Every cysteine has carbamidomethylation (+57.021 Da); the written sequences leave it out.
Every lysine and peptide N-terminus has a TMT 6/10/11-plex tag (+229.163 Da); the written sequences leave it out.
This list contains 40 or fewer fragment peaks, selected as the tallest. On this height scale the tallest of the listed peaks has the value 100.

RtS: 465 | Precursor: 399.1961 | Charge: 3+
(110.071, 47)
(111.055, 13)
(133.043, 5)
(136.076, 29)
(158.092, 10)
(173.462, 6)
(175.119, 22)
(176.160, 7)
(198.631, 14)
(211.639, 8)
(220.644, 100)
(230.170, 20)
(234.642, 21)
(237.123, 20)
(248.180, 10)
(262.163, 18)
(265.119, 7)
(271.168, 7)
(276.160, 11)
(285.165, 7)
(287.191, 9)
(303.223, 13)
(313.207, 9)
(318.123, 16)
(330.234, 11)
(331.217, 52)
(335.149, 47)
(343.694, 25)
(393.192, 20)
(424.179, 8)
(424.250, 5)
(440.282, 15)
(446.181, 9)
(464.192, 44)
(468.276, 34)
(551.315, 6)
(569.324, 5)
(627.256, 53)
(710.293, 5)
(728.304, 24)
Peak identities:
175.119: y1 +R
335.149: y2 +C
464.192: y3 +E
627.256: y4 +Y
728.304: y5 +T
331.217: b1 +T
468.276: b2 +H
234.642: b2^2
569.324: b3 +T
285.165: b3^2
158.092: y1-NH3
318.123: y2-NH3
446.181: y3-H2O
710.293: y5-H2O
424.179: y6-H2O^2
551.315: b3-H2O
276.160: b3-H2O^2
303.223: a1
440.282: a2
393.192: p-H2O^3
237.123: internal TY-CO
265.119: internal TY
110.071: H immonium
133.043: C(cam) immonium
136.076: Y immonium
230.170: intact tag
Sequence: THTYECR [confident, 99%]
Modified residues: only the fixed ones | Monoisotopic mass: 1194.5654 Da | Mass error: +0.9 ppm | Backbone bonds with an ion: 6 of 6 | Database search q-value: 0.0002 | Protein: DNA-directed RNA polymerase II subunit RPB2 (POLR2B, P30876) | Location: 1132-1138 | Species: Homo sapiens | Observed mass: 1194.566 Da | Order taken from the database: none

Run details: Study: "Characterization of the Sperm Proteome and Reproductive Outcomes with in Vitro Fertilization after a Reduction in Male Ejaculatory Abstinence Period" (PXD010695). Species of origin: Homo sapiens. Sample details: material: sperm from semen; clinical group: normal. Peptides were produced with trypsin as the protease. Mass spectrometer: Orbitrap Fusion. Fragmentation method: HCD.